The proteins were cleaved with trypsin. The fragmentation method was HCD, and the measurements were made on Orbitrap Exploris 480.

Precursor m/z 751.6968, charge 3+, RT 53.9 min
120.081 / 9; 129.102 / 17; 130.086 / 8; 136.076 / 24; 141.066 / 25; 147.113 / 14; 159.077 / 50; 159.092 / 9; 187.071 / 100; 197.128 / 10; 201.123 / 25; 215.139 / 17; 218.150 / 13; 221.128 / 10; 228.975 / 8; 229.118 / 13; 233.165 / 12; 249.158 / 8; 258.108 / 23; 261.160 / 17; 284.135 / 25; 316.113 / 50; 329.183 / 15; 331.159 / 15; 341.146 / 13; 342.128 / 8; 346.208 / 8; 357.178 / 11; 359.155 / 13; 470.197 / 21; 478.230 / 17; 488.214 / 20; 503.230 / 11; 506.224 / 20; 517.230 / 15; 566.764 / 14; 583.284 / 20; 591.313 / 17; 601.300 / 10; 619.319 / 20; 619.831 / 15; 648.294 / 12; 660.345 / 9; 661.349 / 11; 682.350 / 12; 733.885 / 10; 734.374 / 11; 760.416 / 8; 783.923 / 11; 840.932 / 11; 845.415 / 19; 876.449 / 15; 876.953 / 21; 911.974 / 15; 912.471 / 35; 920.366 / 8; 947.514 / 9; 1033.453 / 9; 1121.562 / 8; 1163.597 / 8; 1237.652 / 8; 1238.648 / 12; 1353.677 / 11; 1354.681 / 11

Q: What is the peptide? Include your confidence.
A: VEDGNMHHLVYLYVIGEHQ
Confidence: 99%
Other candidates: none in contention

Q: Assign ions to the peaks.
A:
| m/z | ion |
|---|---|
| 284.135 | y2 +HQ |
| 470.197 | y4 +GE |
| 583.284 | y5 +I |
| 682.350 | y6 +V |
| 845.415 | y7 +Y |
| 1121.562 | y9 +YL |
| 229.118 | b2 +VE |
| 920.366 | b8 |
| 1033.453 | b9 +L |
| 517.230 | b9^2 |
| 566.764 | b10^2 +V |
| 648.294 | b11^2 +Y |
| 201.123 | a2 |
| 136.076 | immonium Y |

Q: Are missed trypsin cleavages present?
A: There are none.